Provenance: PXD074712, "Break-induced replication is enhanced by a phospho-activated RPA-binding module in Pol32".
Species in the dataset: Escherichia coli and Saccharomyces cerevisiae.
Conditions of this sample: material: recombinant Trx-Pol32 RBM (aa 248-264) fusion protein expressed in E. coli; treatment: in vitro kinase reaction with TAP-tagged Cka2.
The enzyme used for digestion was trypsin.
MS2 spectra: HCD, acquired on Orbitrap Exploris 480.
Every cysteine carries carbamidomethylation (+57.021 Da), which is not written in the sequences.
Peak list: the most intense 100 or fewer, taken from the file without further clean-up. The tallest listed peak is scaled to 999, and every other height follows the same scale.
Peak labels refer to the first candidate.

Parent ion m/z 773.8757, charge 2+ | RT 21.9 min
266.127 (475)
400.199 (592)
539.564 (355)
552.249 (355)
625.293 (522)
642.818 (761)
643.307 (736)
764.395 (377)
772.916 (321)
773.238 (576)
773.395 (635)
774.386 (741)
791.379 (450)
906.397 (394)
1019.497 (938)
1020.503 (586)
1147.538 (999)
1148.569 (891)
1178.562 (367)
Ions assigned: y7 (791.38), y8 (906.40), y9 (1019.50), y10 (1147.54), y11^2 (642.82), b3 (400.20), int. HQ (266.13), y9 M+1 (1020.50)
Putative IDs:
#1 YVHQLDNNASVMR | 0.90
Modifications: none | Monoisotopic mass: 1545.7358 Da | Bond coverage: 5 of 12 | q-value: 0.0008 | Protein match: Spermidine N(1)-acetyltransferase (speG, P0A952) | Protein positions: 19-31 | Taxon: Escherichia coli | Measured neutral mass: 1545.737 Da | Residues the ladder does not order: Y1-V2, N7-R13